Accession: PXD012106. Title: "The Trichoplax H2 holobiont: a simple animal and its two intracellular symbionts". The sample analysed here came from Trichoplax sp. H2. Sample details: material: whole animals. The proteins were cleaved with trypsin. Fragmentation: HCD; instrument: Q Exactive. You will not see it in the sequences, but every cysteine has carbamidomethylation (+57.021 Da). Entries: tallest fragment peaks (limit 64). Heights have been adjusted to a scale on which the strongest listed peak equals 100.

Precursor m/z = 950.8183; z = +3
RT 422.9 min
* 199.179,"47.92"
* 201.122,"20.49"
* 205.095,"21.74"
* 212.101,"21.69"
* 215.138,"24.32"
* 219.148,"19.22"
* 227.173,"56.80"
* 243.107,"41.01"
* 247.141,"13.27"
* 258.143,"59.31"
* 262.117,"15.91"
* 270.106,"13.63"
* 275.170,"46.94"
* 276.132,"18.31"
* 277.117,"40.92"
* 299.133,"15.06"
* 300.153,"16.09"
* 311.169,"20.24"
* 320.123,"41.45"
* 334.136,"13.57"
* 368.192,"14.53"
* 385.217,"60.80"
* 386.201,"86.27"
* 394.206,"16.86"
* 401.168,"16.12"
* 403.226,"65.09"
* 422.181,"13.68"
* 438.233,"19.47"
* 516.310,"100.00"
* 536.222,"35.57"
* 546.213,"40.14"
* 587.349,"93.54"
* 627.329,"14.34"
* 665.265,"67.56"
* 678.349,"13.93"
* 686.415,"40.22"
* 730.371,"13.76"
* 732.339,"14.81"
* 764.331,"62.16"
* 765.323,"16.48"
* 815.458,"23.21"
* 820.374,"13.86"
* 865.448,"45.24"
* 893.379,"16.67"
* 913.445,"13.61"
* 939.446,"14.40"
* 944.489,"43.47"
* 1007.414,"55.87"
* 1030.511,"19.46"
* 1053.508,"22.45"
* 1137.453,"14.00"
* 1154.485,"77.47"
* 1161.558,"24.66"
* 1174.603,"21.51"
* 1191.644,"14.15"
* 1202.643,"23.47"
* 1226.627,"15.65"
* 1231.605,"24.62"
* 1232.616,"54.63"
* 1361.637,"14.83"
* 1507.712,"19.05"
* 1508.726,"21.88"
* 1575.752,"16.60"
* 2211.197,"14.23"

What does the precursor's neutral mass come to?
From (m/z − 1.00728) × 3 we get 2849.433 Da.

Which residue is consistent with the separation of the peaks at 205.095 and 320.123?
For a gap of 115.028, the match is aspartate (D), with residue mass 115.027.

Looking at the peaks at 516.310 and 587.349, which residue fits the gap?
That is a gap of 71.039, so it matches alanine (A) (residue mass 71.037).

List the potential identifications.
#1 GFDPNSLSLVTIVFEGTEEEVALQQK - high

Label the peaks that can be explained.
b2 at 205.10, y2-NH3 at 258.14, y2 at 275.17, internal PNS at 299.13, internal EVA at 300.15, b3 at 320.12, internal FEG at 334.14, y3-H2O at 385.22, y3-NH3 at 386.20, y3 at 403.23, y4 at 516.31, y5 at 587.35, y6 at 686.42, y7 at 815.46, b9-H2O at 913.45, y8 at 944.49, b10 at 1030.51, y10 at 1174.60, b12-H2O at 1226.63, y11 at 1231.61, y13 at 1507.71, y13 isotope at 1508.73